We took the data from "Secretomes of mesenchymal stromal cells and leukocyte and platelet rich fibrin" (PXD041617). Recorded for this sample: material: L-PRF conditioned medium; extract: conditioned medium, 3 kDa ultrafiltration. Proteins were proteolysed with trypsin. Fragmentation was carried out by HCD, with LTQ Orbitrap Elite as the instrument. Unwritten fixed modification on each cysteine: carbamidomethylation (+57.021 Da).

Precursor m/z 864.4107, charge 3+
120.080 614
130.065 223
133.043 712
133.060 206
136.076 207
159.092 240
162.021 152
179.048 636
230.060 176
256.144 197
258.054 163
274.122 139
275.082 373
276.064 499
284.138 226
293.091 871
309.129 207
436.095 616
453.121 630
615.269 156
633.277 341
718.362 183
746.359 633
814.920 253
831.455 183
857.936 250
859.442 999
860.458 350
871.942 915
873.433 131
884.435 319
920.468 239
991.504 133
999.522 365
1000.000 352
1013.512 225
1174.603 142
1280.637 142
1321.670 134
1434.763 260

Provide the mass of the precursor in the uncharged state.
The value is 2590.210 Da, the product of (m/z − 1.00728) and 3.

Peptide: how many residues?
The peptide is 22 residues long.

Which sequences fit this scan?
GFFGSHLLPFAFLHGNPWLCNC
P(correct): 0.99
Also possible: n/a

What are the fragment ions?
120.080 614 F immonium
130.065 223 none
133.043 712 C(cam) immonium
133.060 206 none
136.076 207 none
159.092 240 W immonium
162.021 152 none
179.048 636 y1
230.060 176 none
256.144 197 internal PW-CO
258.054 163 none
274.122 139 internal LC
275.082 373 y2-H2O
276.064 499 y2-NH3
284.138 226 internal PW
293.091 871 y2
309.129 207 internal HGN
436.095 616 y3-NH3
453.121 630 y3
615.269 156 b6-H2O
633.277 341 b6
718.362 183 a7
746.359 633 b7
814.920 253 b15++
831.455 183 a8
857.936 250 none
859.442 999 b8
860.458 350 none
871.942 915 b16++
873.433 131 none
884.435 319 none
920.468 239 b17++
991.504 133 none
999.522 365 none
1000.000 352 none
1013.512 225 b18++
1174.603 142 b11
1280.637 142 none
1321.670 134 b12
1434.763 260 b13

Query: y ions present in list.
y1, y2 and y3.

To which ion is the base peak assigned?
m/z 859.442 corresponds to b8, i.e. the first 8 residues (GFFGSHLL), charge 1+.

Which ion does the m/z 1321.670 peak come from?
The identity of the m/z 1321.670 peak is b12: the first 12 residues (GFFGSHLLPFAF), charge 1+.

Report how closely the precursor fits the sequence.
Computed m/z 864.4086, giving +2.5 ppm error.